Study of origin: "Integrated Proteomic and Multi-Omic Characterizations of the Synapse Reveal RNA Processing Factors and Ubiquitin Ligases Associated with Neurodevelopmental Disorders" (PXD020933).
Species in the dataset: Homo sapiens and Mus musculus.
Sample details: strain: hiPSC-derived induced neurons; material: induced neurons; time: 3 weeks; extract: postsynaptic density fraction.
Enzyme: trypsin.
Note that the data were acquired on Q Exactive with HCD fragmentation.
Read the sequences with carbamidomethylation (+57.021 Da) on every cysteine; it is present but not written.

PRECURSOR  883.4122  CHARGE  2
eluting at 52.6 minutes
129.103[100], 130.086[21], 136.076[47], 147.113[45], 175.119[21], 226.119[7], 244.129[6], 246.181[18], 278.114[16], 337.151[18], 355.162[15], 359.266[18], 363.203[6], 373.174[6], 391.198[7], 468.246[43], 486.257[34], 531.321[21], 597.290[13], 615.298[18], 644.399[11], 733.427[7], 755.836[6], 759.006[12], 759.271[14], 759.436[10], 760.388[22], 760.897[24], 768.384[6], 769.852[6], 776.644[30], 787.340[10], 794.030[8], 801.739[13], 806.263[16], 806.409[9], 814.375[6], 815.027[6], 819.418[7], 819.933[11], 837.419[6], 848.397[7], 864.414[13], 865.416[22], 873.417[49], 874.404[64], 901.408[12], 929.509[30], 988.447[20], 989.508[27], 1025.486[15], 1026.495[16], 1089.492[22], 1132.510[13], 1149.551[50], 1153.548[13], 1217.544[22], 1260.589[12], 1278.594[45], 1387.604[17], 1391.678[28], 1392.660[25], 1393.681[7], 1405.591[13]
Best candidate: SAYGGLQTSSYLM[Oxidation]S[Formyl]TR
Reliability: very low
Other possibilities: SAYGGLQTSSYLM[Oxidation]ST[Formyl]R (very low)
Peaks accounted for, taking the likeliest candidate: 175.119 (y(1)); 391.198 (y(3)); 814.375 (y(6)); 901.408 (y(7)); 988.447 (y(8)); 1089.492 (y(9)); 1217.544 (y(10)); 865.416 (b(9)); 1025.486 (y(9)-CH4SO); 1153.548 (y(10)-CH4SO); 874.404 (prec-H2O^2); 136.076 (imm Y); 1026.495 (y(9)-CH4SO M+1)